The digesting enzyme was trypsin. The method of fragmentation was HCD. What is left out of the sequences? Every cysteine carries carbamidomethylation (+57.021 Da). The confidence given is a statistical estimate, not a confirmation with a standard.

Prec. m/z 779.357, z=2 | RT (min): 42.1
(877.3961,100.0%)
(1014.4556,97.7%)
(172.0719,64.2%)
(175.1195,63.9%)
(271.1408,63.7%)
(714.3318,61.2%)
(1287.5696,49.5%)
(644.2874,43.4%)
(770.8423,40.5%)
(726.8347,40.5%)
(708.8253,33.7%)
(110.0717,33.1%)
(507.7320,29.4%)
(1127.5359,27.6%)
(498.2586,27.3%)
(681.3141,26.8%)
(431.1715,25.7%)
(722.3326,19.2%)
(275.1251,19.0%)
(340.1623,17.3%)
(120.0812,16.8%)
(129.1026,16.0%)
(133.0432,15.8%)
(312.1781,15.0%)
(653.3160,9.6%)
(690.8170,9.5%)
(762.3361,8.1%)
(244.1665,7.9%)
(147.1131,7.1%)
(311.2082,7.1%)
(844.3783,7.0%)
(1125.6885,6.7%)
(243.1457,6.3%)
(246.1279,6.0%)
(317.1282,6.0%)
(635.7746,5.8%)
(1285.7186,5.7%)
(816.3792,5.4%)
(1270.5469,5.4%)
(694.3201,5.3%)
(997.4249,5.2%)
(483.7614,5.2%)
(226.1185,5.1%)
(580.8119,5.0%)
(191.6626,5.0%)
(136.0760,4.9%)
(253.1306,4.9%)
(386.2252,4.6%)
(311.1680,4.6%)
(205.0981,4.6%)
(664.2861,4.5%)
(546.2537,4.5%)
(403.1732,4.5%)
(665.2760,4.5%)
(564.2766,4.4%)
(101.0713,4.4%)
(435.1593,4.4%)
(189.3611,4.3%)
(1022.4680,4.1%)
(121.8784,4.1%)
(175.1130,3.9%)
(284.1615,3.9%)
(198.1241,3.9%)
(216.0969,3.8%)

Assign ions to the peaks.
175.1195 = y1; 312.1781 = y2; 498.2586 = y3; 714.3318 = y5; 877.3961 = y6; 1014.4556 = y7; 507.7320 = y7^2; 1127.5359 = y8; 564.2766 = y8^2; 1287.5696 = y9; 644.2874 = y9^2; 722.3326 = y11^2; 172.0719 = b2; 271.1408 = b3; 431.1715 = b4; 681.3141 = b6; 844.3783 = b7; 997.4249 = y7-17; 1270.5469 = y9-17; 635.7746 = y9-17^2; 253.1306 = b3-18; 664.2861 = b6-17; 243.1457 = a3; 403.1732 = a4; 653.3160 = a6; 816.3792 = a7; 770.8423 = parent-17^2; 317.1282 = internal GVC; 110.0717 = imm(H); 133.0432 = imm(C(cam)); 136.0760 = imm(Y)

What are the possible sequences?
{"NGVCLHYSEWHR": "secure"}

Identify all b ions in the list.
b2, b3, b4, b6 and b7.

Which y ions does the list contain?
y1, y2, y3, y5, y6, y7, y8, y9 and y11.

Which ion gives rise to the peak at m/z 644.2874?
m/z 644.2874 represents y9^2, namely the last 9 residues (CLHYSEWHR), charge 2+.

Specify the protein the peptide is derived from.
Trafficking protein particle complex subunit 1 (TRAPPC1, Q9Y5R8), residues 12 to 23.